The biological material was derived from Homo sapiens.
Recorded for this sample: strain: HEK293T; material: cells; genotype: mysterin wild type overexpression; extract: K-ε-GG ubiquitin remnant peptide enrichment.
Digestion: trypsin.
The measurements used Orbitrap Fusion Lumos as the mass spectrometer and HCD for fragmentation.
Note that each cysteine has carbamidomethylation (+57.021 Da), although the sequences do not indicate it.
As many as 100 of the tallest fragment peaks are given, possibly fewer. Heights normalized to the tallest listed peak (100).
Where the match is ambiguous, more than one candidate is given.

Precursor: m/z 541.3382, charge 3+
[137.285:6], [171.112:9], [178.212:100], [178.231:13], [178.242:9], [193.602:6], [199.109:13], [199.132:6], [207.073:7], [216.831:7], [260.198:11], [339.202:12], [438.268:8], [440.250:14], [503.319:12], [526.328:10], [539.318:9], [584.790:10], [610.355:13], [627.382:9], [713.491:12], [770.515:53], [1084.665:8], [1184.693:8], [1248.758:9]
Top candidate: TPLQVAK(+114.04)GGLGLILK (near certain, 99%)
Modified residues: a diglycine remnant of ubiquitin on K7
Precursor mass error: +0.1 ppm
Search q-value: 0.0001
Source protein: 26S proteasome non-ATPase regulatory subunit 10 (PSMD10, O75832)
Species: Homo sapiens
Precursor neutral mass: 1620.993 Da
Fragment annotation: {"a2": 171.112, "b2": 199.109, "y2": 260.198, "internal-PLQ": 339.202, "internal-PLQV": 438.268, "b4": 440.250, "b5": 539.318, "b6": 610.355, "y7": 713.491, "y8": 770.515}